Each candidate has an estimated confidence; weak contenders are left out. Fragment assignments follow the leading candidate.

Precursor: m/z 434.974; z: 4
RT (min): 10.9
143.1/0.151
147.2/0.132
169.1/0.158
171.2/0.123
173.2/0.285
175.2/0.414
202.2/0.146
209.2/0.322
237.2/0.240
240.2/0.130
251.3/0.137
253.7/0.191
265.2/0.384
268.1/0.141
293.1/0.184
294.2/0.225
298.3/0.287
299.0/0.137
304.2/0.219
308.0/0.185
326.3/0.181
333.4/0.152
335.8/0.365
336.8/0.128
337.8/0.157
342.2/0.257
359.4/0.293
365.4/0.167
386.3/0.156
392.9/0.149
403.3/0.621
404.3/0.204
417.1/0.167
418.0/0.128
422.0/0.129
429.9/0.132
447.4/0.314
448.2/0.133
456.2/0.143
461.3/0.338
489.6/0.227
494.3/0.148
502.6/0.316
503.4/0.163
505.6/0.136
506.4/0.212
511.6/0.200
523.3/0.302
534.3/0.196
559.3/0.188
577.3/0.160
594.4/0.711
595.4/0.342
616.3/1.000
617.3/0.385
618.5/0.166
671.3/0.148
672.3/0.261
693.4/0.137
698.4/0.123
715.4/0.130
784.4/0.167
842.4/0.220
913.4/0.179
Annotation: y1 175.2, y3 2+ 202.2, a2 209.2, b2 237.2, y2 304.2, b7 2+ 392.9, y3 403.3, y3 isotope 404.3, b8 2+ 461.3, b5 534.3, y5 559.3, y6 616.3, y6 isotope 617.3, b6 671.3, y7-NH3 698.4, y7 715.4, b7 784.4
Rank 1: HVCGHHLHTVGGVVER
How sure: very high
Modifications: none
Calculated mass: 1735.8689 Da
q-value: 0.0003
Protein's organism: Mus musculus
Order not shown by the fragments: H1-V2, C3-H5, G12-V13

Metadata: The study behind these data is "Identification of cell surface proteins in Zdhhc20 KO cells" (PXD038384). The sample was sourced from Mus musculus. Conditions of this sample: material: pancreatic cancer cells; genotype: wild type (parental); extract: cell surface biotinylation enrichment. Enzyme: trypsin. Instrument = Orbitrap Fusion Lumos; fragmentation = HCD. The fragment scans are low resolution (about ±0.5 m/z).